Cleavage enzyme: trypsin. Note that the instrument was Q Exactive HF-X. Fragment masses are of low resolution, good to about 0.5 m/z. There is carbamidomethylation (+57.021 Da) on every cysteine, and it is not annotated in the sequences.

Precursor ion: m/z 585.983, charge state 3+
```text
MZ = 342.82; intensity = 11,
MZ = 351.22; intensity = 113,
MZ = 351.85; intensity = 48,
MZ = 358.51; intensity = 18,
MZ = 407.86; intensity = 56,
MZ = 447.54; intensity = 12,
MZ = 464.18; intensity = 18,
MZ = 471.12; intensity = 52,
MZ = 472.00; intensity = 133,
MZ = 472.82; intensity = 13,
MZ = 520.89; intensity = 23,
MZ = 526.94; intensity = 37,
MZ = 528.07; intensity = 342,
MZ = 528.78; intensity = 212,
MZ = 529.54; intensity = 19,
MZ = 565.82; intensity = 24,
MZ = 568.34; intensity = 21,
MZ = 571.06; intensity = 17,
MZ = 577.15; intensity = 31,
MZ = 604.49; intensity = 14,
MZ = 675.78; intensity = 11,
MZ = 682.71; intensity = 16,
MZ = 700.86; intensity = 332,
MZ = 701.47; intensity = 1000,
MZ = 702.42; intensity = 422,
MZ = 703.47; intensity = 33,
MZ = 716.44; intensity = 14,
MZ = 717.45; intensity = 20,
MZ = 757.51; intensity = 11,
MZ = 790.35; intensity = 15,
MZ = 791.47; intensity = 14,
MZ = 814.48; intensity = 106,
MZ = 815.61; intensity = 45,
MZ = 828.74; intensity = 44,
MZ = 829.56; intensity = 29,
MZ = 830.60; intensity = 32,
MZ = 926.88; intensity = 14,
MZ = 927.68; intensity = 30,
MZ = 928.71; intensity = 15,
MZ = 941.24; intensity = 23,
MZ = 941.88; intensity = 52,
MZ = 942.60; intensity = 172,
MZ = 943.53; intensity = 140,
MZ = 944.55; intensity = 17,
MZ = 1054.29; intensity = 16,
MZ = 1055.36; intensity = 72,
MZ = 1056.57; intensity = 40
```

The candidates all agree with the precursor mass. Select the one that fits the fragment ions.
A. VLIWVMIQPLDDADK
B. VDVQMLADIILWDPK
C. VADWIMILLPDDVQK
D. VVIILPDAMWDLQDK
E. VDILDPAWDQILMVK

It's C: VADWIMILLPDDVQK. b and y ions matched: 1 for A, 2 for B, 14 for C, 1 for D and 1 for E.

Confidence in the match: 99%
Fragment annotation:
351.22	y6^2+
407.86	y7^2+
472.00	b8^2+
520.89	y9^2+
528.07	b9^2+
701.47	y6
702.42	y6 iso1
814.48	y7
815.61	y7 iso1
927.68	y8
928.71	y8 iso1
942.60	b8